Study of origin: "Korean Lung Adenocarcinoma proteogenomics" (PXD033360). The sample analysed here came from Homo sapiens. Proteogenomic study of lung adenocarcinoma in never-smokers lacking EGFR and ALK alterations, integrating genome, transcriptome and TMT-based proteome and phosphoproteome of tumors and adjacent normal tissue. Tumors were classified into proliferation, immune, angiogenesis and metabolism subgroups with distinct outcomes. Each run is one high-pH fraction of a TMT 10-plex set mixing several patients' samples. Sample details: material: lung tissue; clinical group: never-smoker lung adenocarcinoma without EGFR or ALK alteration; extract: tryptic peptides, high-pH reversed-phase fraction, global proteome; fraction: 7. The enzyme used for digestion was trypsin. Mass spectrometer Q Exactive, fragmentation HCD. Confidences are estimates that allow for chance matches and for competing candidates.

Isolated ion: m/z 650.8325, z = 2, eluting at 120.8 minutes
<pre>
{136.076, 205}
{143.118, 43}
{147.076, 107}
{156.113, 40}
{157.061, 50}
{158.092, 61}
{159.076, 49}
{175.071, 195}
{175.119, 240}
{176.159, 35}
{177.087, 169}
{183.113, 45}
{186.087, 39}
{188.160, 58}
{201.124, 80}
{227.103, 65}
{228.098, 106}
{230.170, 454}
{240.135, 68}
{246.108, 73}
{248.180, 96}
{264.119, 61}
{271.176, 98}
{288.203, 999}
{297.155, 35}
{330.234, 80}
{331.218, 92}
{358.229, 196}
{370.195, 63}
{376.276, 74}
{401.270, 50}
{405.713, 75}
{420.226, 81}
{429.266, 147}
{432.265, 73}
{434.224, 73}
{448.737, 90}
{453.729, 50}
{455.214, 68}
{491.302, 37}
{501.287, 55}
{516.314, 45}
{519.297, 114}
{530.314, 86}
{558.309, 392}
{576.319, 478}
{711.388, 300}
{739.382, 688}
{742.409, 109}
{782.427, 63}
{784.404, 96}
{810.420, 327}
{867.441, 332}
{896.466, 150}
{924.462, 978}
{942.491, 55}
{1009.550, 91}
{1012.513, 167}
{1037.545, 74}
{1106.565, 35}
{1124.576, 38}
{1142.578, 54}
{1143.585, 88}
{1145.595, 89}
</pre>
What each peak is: y2 +SA (177.087), y3 +S (264.119), y5 +GL (434.224), b1 +(tmt)-T (331.218), b2 +T (432.265), b3 +S (519.297), b4 +G (576.319), b5 +Y (739.382), b6 +A (810.420), b7 +G (867.441), b8 +G (924.462), b9 +L (1037.545), b10 +S (1124.576), y2-H2O (159.076), y3-H2O (246.108), b3-H2O (501.287), b4-H2O (558.309), b10-H2O (1106.565), a3 (491.302), a5 (711.388), a6 (782.427), a8 (896.466), a9 (1009.550), int(SS-CO) (147.076), int(SS-H2O) (157.061), int(SS) (175.071), int(LS-H2O) (183.113), int(AGG) (186.087), int(LS) (201.124), imm(Y) (136.076), whole tag (230.170)
First choice: (tmt)-TTSGYAGGLSSA
Certainty: very strong
Modified residues: a TMT 6/10/11-plex tag on the N-terminus; Elemental formula: C52[13C]4H90N13[15N]O21; Mass error: -0.4 ppm; Matched intensity: 61%; Backbone bonds with an ion: 10 of 11; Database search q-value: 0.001; Protein: Keratin, type II cytoskeletal 8 (KRT8, P05787); Taxon: Homo sapiens; Specificity: one end was not made by the enzyme; Residues whose order the peaks leave open: S11-A12